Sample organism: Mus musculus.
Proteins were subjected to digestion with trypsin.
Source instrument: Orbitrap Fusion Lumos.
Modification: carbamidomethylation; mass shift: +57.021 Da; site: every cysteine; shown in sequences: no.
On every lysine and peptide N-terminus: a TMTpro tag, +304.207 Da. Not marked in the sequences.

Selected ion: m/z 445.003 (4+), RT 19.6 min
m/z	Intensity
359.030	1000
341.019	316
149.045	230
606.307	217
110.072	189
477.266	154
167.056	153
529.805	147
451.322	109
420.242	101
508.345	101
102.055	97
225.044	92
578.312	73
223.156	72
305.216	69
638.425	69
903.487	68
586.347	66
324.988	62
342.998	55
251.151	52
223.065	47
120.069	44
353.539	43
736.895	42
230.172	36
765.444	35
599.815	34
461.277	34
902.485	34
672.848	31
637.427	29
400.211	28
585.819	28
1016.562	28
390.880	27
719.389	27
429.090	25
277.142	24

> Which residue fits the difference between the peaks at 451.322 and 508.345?
The gap is 57.023, which matches glycine (G), residue mass 57.021.

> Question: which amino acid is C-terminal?
It is lysine (K).

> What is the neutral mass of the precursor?
1775.983 Da, i.e. (m/z − 1.00728) × 4.

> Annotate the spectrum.
y1 +K (451.322) | y2 +G (508.345) | y5 +GEA (765.444) | y6 2+ +R (461.277) | y7 2+ +H (529.805) | y7 3+ (353.539) | y8 2+ +I (586.347) | b1 +D (420.242) | b2 +G (477.266) | b3 +E (606.307) | b4 +I (719.389) | b8 2+ (599.815) | b8 3+ (400.211) | a3 (578.312) | imm. E (102.055) | imm. H (110.072) | tag ion (305.216)

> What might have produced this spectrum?
DGEIHRGEAGK
Certainty: 0.99
Also possible: nothing close

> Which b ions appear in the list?
b1, b2, b3, b4 and b8.